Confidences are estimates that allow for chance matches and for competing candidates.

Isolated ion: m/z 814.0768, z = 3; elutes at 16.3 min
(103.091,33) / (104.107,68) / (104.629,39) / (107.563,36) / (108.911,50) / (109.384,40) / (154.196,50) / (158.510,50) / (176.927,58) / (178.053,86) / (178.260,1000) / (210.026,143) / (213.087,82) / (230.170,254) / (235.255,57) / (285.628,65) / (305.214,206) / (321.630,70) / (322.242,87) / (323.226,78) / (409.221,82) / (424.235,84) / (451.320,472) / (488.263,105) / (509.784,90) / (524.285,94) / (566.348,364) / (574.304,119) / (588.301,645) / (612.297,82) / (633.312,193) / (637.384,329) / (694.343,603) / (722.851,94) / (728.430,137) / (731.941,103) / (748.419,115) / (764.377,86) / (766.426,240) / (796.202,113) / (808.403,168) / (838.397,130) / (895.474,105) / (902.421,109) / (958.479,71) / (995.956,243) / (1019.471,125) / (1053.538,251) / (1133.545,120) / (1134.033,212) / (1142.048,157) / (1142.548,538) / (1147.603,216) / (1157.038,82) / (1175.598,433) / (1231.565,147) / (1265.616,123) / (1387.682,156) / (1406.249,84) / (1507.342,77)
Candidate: [TMTpro]-QREEQAEPDGTEEADK[TMTpro] (98%)
Mods: a TMTpro tag on the N-terminus and a TMTpro tag on K16; Chemical formula: C88[13C]14H164N24[15N]4O40; Calculated mass: 2439.2011 Da; Precursor mass error: +3.1 ppm; Cleavages seen: 10 of 15; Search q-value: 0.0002; Neutral mass: 2439.209 Da; Residues whose order the peaks leave open: Q1-E4, A6-E7, P8-D9
Fragment matches: 451.320 -> y1, 566.348 -> y2, 637.384 -> y3, 766.426 -> y4, 895.474 -> y5, 1053.538 -> y7, 1265.616 -> y9, 633.312 -> y9++, 424.235 -> b4++, 488.263 -> b5++, 1175.598 -> b7, 588.301 -> b7++, 1387.682 -> b9, 694.343 -> b9++, 722.851 -> b10++, 902.421 -> b13++, 748.419 -> y4-H2O, 995.956 -> y15-NH3++, 764.377 -> b11-H2O++, 1147.603 -> a7, 808.403 -> precursor-NH3+++, 213.087 -> PD internal, 305.214 -> intact tag

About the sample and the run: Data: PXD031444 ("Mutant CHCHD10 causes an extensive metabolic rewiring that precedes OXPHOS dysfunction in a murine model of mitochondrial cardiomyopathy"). The sample comes from Mus musculus. Protease used: trypsin. These are HCD spectra acquired on Orbitrap Fusion Lumos.